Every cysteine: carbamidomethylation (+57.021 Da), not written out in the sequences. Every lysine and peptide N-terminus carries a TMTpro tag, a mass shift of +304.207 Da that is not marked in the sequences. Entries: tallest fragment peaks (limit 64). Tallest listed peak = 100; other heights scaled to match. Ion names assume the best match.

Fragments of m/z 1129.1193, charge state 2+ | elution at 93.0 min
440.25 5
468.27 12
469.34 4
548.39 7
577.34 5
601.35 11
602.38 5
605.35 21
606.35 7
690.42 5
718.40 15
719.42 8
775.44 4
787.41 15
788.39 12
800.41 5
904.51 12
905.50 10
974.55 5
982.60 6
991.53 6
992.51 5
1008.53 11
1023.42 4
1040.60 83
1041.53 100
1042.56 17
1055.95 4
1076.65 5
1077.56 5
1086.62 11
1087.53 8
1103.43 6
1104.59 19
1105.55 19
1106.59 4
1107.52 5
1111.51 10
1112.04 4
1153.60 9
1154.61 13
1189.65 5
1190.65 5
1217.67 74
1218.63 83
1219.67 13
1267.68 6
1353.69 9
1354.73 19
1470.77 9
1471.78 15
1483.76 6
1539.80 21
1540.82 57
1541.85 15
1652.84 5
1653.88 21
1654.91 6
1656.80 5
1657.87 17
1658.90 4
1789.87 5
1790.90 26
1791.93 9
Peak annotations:
601.35 → y5
787.41 → y6
1040.60 → y9
1153.60 → y10
1353.69 → y12
1539.80 → y14
1652.84 → y15
1789.87 → y16
468.27 → b1
605.35 → b2
718.40 → b3
775.44 → b4
904.51 → b5
991.53 → b6
1104.59 → b7
1217.67 → b8
1470.77 → b11
1656.80 → b12
1086.62 → b7-H2O
440.25 → a1
690.42 → a3
1076.65 → a7
1189.65 → a8
469.34 → b1 iso1
602.38 → y5 iso1
606.35 → b2 iso1
719.42 → b3 iso1
1087.53 → b7-H2O iso1
Peptide: YHIGESLIPGVWPTLDR
Match confidence: 99%
Modified residues: only the fixed ones; Formula: C99[13C]7H162N24[15N]2O28; Calculated mass: 2256.2227 Da; Error: +0.6 ppm; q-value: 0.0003; Protein: FAD-binding protein (KY5_6674, A0A291QJE3); Position in protein: 44-60; Residues whose order the peaks leave open: P9-V11, P13-R17

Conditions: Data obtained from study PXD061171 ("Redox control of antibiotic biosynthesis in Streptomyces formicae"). The sample is from Streptomyces formicae. Conditions of this sample: material: whole-cell biomass; medium: SFM agar; time: 5 days growth. The digest was prepared with trypsin. Data were collected with CID fragmentation on Orbitrap Eclipse. Fragment masses are of low resolution, good to about 0.5 m/z.